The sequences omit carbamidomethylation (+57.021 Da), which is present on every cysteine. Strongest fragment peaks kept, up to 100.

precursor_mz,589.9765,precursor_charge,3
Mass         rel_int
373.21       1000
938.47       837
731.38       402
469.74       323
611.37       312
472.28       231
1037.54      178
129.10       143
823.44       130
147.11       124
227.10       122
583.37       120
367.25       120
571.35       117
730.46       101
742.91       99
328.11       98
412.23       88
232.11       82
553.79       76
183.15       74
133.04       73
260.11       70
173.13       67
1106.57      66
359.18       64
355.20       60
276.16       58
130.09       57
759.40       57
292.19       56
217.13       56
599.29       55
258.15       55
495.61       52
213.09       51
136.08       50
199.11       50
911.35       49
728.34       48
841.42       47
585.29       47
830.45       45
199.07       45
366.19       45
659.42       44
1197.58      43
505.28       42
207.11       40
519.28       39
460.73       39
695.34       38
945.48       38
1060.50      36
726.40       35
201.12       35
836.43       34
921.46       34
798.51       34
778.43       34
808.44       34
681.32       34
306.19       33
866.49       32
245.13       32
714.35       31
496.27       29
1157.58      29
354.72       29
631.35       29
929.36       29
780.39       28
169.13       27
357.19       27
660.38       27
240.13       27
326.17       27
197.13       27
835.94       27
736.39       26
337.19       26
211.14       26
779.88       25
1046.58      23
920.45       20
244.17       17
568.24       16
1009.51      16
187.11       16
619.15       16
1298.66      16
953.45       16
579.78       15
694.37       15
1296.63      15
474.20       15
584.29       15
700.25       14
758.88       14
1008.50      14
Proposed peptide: PLRPFPDDVCVVPEK
Certainty: firm, 99%
Other candidates: none
PTMs: only the fixed ones
Molecular formula: C80H126N20O23S
Calculated monoisotopic mass: 1766.9025 Da
Bond coverage: 13 of 14
Protein: ETS translocation variant 4 (ETV4, P43268)
Position in protein: 302-316
Residues the ladder does not order: P4-F5
Fragment assignments: 373.21 [y3], 938.47 [b8], 731.38 [y6], 469.74 [b8++], 611.37 [b5], 472.28 [y4], 1037.54 [b9], 129.10 [y1-H2O], 823.44 [b7], 147.11 [y1], 227.10 [internal PE], 583.37 [a5], 367.25 [b3], 571.35 [y5], 328.11 [internal PDD], 412.23 [b7++], 232.11 [internal VC-CO], 183.15 [a2], 133.04 [imm C(cam)], 260.11 [internal VC], 359.18 [internal VCV], 355.20 [y3-H2O], 276.16 [y2], 130.09 [y1-NH3], 217.13 [internal PF-CO], 599.29 [b10++], 258.15 [y2-H2O], 213.09 [internal PD], 199.11 [internal PE-CO], 830.45 [y7], 366.19 [y6++], 1197.58 [b10], 519.28 [b9++], 460.73 [b8-H2O++], 945.48 [y8], 1060.50 [y9], 306.19 [b5++], 245.13 [internal PF], 714.35 [y6-NH3], 354.72 [b6++], 169.13 [internal VP-CO], 357.19 [y6-H2O++], 326.17 [internal VPE], 197.13 [internal VP], 835.94 [y14++], 211.14 [b2], 187.11 [y3++], 1296.63 [b11], 474.20 [internal DVCV], 584.29 [parent-NH3+++]

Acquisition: The analysed material came from Homo sapiens. The sample: strain: U2OS; treatment: hydroxyurea; time: 24 h; extract: His10-SUMO-2 conjugate purification (denaturing). Digestion of the proteins employed trypsin. Acquired with HCD fragmentation.